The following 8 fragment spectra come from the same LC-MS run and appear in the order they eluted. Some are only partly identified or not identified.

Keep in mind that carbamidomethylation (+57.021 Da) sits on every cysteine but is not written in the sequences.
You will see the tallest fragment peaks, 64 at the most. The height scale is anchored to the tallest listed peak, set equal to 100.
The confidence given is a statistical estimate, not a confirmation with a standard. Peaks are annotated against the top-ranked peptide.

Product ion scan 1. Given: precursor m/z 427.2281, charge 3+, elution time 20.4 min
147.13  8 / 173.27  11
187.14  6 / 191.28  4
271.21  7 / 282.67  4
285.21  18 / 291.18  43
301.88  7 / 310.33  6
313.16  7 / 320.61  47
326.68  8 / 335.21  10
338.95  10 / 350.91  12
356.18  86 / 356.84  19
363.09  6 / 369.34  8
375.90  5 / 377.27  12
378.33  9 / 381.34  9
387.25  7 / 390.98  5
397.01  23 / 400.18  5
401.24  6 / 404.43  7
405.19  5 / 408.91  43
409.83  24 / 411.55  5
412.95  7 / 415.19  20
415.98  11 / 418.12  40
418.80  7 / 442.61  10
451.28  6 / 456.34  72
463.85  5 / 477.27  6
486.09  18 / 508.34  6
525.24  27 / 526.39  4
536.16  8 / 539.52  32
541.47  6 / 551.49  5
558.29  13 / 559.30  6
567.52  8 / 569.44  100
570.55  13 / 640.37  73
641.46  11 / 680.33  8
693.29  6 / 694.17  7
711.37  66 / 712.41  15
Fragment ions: 569.44 [b5] | 356.18 [y6 2+] | 640.37 [y5 or b6] | 456.34 [b4] | 711.37 [y6] | 320.61 [y5 2+ or b6 2+] | 525.24 [y4] | 486.09 [b9 2+] | 285.21 [b5 2+] | 712.41 [y6 isotope] | 558.29 [b10-H2O 2+] | 570.55 [b5 isotope] | 442.61 [b8 2+] | 147.13 [y1] | 567.52 [b10 2+] | 310.33 [y2] | 526.39 [y4 isotope]
Best candidate: RVEALADQSYK
ID confidence: confident, 99%
Calculated monoisotopic mass: 1278.6568 Da
Precursor mass error: +4.4 ppm
Explained intensity: 53%
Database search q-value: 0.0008
Stretches of unproven order: R1-A4, A6-D7

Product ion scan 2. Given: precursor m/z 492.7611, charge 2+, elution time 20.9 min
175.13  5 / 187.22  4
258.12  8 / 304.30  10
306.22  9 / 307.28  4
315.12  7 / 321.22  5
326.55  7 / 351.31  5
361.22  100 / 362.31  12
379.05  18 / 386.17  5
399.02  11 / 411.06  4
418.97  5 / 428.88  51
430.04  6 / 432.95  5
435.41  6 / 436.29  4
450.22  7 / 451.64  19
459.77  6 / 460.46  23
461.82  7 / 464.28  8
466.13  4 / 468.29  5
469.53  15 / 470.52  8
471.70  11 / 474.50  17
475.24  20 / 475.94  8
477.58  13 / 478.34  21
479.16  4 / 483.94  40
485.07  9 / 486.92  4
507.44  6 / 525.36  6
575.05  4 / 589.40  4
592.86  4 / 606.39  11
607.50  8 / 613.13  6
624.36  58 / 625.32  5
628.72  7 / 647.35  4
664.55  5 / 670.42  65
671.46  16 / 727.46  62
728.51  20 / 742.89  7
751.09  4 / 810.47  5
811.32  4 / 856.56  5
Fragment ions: 361.22 [y3] | 670.42 [y6] | 727.46 [y7] | 624.36 [b7] | 428.88 [y8 2+] | 483.94 [p-H2O 2+] | 460.46 [y4] | 728.51 [y7 isotope] | 671.46 [y6 isotope] | 362.31 [y3 isotope] | 606.39 [b7-H2O] | 304.30 [y2] | 258.12 [b3] | 464.28 [y9 2+] | 315.12 [b4] | 525.36 [b6] | 856.56 [y8] | 625.32 [b7 isotope] | 810.47 [b9] | 175.13 [y1]
Best candidate: GAEGPLVGER
ID confidence: confident, 99%
Calculated monoisotopic mass: 983.5036 Da
Precursor mass error: +4.1 ppm
Explained intensity: 60%
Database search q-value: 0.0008
Stretches of unproven order: P5-L6

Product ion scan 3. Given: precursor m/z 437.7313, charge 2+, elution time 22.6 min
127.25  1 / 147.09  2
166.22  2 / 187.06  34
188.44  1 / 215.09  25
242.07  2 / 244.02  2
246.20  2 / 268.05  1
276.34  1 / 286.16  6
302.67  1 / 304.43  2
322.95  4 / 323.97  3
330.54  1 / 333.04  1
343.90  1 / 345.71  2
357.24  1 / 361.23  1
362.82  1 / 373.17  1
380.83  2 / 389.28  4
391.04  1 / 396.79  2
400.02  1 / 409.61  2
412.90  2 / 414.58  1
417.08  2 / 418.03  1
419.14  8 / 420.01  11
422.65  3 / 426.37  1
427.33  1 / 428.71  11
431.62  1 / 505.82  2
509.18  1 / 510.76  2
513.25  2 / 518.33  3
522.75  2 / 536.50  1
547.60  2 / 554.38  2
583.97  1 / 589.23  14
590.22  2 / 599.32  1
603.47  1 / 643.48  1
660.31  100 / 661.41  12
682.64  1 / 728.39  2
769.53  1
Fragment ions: 660.31 [y6] | 187.06 [a2] | 215.09 [b2] | 589.23 [y5] | 661.41 [y6 isotope] | 428.71 [p-H2O 2+] | 286.16 [b3] | 389.28 [y3] | 518.33 [y4] | 590.22 [y5 isotope]
Best candidate: DVAAELEK
ID confidence: confident, 99%
Calculated monoisotopic mass: 873.4444 Da
Precursor mass error: +4.2 ppm
Explained intensity: 68%
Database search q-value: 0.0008
Stretches of unproven order: D1-V2, L6-K8

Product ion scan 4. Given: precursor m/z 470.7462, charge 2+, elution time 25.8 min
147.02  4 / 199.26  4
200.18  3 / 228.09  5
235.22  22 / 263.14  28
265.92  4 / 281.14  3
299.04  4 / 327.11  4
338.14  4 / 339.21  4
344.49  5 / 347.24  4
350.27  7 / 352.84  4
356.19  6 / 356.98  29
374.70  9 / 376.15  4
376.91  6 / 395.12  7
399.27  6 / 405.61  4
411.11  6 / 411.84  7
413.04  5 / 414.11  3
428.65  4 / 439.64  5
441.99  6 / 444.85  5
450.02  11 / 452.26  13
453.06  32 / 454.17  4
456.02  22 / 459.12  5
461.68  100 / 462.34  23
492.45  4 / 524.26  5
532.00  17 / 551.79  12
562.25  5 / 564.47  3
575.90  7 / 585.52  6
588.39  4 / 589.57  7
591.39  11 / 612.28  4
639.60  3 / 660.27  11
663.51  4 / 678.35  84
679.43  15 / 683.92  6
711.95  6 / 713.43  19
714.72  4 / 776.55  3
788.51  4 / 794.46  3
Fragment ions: 461.68 [p-H2O 2+] | 678.35 [y6] | 263.14 [b2] | 235.22 [a2] | 679.43 [y6 isotope] | 591.39 [y5] | 660.27 [y6-H2O] | 350.27 [b3] | 347.24 [y3] | 147.02 [y1] | 794.46 [b7]
Best candidate: VYSLMAEK
ID confidence: leaning, 75%

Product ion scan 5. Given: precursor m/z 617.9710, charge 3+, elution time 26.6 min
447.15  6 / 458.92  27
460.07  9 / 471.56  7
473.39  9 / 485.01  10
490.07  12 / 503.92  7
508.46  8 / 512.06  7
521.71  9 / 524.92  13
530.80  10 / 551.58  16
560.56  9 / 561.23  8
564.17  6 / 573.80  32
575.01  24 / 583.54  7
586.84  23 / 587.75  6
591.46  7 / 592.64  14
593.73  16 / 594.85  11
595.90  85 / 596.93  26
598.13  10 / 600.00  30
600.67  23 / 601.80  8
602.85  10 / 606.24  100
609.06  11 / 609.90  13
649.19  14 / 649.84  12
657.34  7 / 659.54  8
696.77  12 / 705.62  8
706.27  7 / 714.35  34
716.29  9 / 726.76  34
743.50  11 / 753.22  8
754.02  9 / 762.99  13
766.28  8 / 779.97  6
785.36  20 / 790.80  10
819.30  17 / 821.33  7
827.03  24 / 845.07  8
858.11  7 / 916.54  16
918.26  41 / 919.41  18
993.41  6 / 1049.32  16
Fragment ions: 726.76 [y13 2+] | 714.35 [y6] | 458.92 [y8 2+] | 785.36 [y7] | 916.54 [y8] | 743.50 [b14-H2O 2+] | 790.80 [y14 2+] | 508.46 [y9 2+] | 706.27 [b7-H2O]
Best candidate: EAAEHEGIVMAVEHTTK
ID confidence: fairly confident, 90%
Calculated monoisotopic mass: 1850.8833 Da
Precursor mass error: +4.3 ppm
Explained intensity: 16%
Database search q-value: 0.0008
Stretches of unproven order: E1-A3, H5-I8, V12-K17

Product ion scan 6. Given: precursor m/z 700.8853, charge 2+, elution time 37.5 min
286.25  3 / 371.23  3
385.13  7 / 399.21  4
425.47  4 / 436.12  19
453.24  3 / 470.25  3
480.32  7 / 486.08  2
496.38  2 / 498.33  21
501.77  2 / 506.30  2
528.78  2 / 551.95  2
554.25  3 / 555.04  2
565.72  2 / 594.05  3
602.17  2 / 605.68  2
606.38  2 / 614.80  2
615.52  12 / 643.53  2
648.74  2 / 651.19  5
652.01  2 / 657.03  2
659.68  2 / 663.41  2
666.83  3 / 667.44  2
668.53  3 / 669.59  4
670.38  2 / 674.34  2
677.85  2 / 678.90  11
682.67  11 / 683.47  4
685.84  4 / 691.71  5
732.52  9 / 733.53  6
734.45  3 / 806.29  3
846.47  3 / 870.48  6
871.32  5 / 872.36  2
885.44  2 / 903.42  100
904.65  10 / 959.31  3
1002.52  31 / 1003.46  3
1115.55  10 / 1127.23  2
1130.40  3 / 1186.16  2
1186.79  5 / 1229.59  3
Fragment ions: 903.42 [y7] | 1002.52 [y8] | 498.33 [b5] | 1115.55 [y9] | 480.32 [b5-H2O] | 399.21 [b4] | 286.25 [b3] | 371.23 [a4] | 1003.46 [y8 isotope] | 470.25 [a5] | 885.44 [y7-H2O]
Best candidate: ITAIVPYFAYSR
ID confidence: confident, 99%
Calculated monoisotopic mass: 1399.7500 Da
Precursor mass error: +4.3 ppm
Explained intensity: 47%
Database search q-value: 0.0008
Stretches of unproven order: I1-A3, P6-R12

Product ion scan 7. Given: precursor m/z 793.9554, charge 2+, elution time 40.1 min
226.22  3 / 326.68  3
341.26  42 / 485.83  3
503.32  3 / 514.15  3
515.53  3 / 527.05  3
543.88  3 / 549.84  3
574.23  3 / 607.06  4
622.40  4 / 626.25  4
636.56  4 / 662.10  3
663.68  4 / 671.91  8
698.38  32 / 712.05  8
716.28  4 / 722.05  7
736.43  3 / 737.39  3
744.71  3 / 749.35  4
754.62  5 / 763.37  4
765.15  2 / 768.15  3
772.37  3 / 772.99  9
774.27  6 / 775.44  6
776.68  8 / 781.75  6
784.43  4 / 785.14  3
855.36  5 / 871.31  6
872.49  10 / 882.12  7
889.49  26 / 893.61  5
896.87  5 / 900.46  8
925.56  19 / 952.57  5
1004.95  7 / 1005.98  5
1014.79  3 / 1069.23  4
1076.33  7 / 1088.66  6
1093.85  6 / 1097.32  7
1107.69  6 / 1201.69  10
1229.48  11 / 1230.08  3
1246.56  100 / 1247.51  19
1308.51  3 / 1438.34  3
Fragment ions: 1246.56 [b11] | 341.26 [y3] | 698.38 [y6] | 889.49 [b8] | 925.56 [y8] | 1247.51 [b11 isotope] | 1201.69 [y10] | 872.49 [b8-NH3] | 1088.66 [y9] | 226.22 [y2-H2O] | 785.14 [p-H2O 2+]
Best candidate: SAVQLYNLPFLPPK
ID confidence: fairly confident, 90%
Calculated monoisotopic mass: 1585.8868 Da
Precursor mass error: +5.9 ppm
Explained intensity: 51%
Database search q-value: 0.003
Stretches of unproven order: S1-Q4, N7-L8, P9-L11, P12-K14

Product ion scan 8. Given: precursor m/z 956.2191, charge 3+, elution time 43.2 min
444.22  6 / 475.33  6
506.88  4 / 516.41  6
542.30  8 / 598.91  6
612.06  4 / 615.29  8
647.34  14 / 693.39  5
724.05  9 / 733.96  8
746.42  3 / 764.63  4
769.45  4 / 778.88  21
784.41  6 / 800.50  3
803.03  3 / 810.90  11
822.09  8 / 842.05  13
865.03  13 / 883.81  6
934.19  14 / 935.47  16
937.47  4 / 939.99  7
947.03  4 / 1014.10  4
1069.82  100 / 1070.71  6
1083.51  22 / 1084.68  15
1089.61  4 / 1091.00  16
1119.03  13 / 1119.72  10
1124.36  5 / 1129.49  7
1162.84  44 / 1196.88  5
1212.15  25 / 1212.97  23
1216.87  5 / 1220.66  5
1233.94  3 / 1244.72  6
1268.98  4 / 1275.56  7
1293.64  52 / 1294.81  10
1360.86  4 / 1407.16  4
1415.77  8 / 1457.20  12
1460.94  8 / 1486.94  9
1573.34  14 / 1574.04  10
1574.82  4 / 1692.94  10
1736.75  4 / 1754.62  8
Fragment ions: 1069.82 [y21 2+] | 1293.64 [y13] | 1162.84 [y23 2+] | 1212.15 [y24 2+] | 1083.51 [y11] | 778.88 [b16-H2O 2+ or b16-NH3 2+] | 1091.00 [b22 2+] | 1084.68 [y11 isotope] | 647.34 [y13 2+] | 1119.03 [b23 2+ or y22 2+] | 1574.04 [b16] | 1294.81 [y13 isotope] | 1460.94 [b15] | 542.30 [y11 2+] | 598.91 [y12 2+] | 444.22 [b5] | 1360.86 [b28 2+] | 1268.98 [y25 2+] | 800.50 [y8]
Best candidate: SVGSLVSVPVIHGEVLPLPGELGVIEAAK
ID confidence: fairly confident, 90%
Calculated monoisotopic mass: 2865.6215 Da
Precursor mass error: +4.9 ppm
Explained intensity: 54%
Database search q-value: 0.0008
Stretches of unproven order: S1-S4, S7-V8, P9-V15, P19-E21, G23-A28

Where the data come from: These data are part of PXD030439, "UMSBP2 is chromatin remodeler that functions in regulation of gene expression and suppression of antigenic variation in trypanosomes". Sample organism: Trypanosoma brucei. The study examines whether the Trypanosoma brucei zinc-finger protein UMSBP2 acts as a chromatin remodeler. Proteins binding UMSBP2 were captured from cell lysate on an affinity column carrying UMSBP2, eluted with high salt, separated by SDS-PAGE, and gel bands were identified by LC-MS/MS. The sample: material: cell lysate; treatment: affinity pull-down with TbUMSBP2 bait; extract: high-salt eluate, SDS-PAGE gel band, tryptic digest. Proteins were cut into peptides with trypsin. Fragmentation: CID; instrument: LTQ Orbitrap. The fragment scans are low resolution (about ±0.5 m/z).